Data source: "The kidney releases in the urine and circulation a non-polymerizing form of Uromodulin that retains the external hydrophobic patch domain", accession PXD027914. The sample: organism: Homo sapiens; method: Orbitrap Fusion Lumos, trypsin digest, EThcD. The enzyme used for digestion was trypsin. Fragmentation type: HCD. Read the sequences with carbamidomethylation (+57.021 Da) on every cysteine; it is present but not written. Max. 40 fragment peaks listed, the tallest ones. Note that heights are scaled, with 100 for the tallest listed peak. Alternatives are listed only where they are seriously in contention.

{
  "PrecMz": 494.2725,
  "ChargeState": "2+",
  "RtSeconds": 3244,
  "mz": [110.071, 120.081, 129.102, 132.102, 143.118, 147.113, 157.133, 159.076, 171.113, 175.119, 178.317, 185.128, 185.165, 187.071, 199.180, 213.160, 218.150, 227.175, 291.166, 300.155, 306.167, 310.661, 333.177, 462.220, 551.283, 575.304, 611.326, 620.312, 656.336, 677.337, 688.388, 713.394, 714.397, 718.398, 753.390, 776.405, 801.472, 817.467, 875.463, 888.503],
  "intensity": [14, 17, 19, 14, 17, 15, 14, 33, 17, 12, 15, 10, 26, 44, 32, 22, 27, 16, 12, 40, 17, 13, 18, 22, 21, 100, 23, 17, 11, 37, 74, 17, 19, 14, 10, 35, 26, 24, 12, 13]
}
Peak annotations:
147.113 y1
218.150 y2
333.177 y3
462.220 y4
575.304 y5
688.388 y6
801.472 y7
187.071 b2
300.155 b3
129.102 y1-18
159.076 a2
157.133 int. AL-28
185.128 int. AL
199.180 int. LI-28
227.175 int. LI
Sequence: DALIIEDAK
Chance of being right: 99%
Lower-ranked matches: none in contention
Modifications: none | Calculated mass: 986.5284 Da | Intensity explained: 52% | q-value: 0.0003 | Precursor neutral mass: 986.530 Da